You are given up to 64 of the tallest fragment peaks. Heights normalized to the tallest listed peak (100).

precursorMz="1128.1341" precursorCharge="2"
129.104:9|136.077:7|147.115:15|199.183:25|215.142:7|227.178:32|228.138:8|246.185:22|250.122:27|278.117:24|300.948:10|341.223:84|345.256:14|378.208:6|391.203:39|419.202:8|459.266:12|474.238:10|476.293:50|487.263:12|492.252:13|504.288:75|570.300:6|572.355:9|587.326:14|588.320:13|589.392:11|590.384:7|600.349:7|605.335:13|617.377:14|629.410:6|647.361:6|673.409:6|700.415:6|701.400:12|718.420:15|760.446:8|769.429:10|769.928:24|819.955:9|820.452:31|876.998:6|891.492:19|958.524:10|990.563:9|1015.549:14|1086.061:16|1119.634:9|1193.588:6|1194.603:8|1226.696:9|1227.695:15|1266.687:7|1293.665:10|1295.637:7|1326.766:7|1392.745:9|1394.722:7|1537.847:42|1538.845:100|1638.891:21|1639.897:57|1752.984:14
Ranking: {"LLNYITPDVVHVMMNGIVVK": 0.99}
Modified residues: none; Theoretical neutral mass: 2254.2218 Da; Cleavages seen: 13 of 19; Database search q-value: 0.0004; Protein: Fe-S cluster assembly ATPase SufC (sufC, A0A2R8A2W2); Protein positions: 207-226
Interpreted peaks: y1+ = 147.115, y2+ = 246.185, y3+ = 345.256, y6+ = 629.410, y7+ = 760.446, y8+ = 891.492, y9+ = 990.563, y11+ = 1226.696, y14+ = 1537.847, y14++ = 769.429, y15+ = 1638.891, y15++ = 819.955, b2+ = 227.178, b3+ = 341.223, b4+ = 504.288, b5+ = 617.377, b6+ = 718.420, y1-H2O+ = 129.104, y11-NH3++ = 605.335, b4-NH3+ = 487.263, b5-NH3+ = 600.349, b6-H2O+ = 700.415, b6-NH3+ = 701.400, a2+ = 199.183, a4+ = 476.293, internal IT = 215.142, internal LN = 228.138, internal NY-CO = 250.122, internal NY = 278.117, internal YIT = 378.208, internal LNY = 391.203, internal NYIT = 492.252, internal PDVVHV = 647.361, imm. Y = 136.077

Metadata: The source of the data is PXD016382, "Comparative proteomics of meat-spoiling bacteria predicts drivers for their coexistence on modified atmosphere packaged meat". Recorded for this sample: material: bacterial cells; medium: meat simulation medium; time: exponential growth phase. Protein cleavage by trypsin. Fragment spectra were generated by HCD and measured on Q Exactive HF-X.